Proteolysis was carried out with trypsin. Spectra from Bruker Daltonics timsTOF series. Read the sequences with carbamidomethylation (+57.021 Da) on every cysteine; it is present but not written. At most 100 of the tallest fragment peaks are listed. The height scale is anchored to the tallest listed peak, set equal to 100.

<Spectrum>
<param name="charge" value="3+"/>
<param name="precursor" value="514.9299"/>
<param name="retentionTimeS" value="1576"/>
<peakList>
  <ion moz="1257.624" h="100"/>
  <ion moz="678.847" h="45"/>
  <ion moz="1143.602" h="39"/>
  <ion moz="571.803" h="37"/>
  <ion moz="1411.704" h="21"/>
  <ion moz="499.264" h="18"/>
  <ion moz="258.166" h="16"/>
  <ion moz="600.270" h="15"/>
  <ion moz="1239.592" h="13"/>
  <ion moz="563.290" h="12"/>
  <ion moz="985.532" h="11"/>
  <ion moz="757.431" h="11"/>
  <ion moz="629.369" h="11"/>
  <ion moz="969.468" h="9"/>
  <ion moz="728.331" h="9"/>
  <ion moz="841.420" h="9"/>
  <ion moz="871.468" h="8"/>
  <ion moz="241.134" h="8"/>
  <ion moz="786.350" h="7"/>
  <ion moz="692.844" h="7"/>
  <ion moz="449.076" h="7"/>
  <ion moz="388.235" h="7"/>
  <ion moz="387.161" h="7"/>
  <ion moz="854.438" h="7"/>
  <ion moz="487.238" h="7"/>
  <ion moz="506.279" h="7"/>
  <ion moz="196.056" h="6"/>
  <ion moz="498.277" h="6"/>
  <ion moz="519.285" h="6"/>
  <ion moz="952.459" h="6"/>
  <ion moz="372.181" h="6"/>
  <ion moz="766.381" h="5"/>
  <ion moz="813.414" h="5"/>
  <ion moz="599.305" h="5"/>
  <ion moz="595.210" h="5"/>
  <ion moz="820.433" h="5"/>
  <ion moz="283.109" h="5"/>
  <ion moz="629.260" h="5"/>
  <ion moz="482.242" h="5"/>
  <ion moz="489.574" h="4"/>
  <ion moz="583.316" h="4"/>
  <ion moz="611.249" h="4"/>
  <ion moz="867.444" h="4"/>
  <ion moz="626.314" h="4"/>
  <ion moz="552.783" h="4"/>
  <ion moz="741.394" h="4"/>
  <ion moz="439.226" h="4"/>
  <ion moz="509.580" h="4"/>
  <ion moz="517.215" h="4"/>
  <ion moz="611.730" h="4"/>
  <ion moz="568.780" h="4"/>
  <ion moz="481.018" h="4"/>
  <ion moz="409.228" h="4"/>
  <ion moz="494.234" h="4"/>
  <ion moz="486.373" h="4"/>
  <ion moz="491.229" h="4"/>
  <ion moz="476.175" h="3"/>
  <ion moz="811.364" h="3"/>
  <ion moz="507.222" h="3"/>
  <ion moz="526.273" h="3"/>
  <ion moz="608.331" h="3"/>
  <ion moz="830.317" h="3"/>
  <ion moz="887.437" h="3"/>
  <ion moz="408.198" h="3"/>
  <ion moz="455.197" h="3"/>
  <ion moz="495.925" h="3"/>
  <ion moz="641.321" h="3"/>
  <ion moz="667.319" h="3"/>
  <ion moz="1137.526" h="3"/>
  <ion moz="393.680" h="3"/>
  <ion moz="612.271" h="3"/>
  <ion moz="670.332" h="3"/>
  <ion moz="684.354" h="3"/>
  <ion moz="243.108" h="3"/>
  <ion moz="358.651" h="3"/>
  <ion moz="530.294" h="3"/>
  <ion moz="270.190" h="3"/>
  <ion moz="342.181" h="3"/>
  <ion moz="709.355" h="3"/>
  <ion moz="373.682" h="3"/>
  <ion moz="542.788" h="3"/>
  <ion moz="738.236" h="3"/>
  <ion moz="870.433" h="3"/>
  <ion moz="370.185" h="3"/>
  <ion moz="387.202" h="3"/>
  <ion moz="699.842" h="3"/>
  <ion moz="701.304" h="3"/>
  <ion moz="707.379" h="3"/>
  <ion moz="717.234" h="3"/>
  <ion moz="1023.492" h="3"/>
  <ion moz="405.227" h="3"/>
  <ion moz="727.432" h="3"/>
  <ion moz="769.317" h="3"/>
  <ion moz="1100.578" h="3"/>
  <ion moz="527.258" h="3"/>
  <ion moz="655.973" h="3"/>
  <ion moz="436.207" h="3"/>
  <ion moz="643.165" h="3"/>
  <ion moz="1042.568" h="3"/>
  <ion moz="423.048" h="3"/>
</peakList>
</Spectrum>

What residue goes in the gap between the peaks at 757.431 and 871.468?
Taking the difference yields 114.037, in agreement with asparagine (N), residue mass 114.043.

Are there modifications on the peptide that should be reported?
No, there is none to report.

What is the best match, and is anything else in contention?
1. WVDDRNQIQVNR 0.99

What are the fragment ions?
388.24  y3
629.37  y5
757.43  y6
871.47  y7
571.80  y9^2
1257.62  y10
678.85  y11^2
786.35  b6
393.68  b6^2
498.28  y4-H2O
499.26  y4-NH3
854.44  y7-NH3
563.29  y9-NH3^2
670.33  y11-NH3^2
769.32  b6-NH3
1137.53  b9-H2O
387.16  internal DDR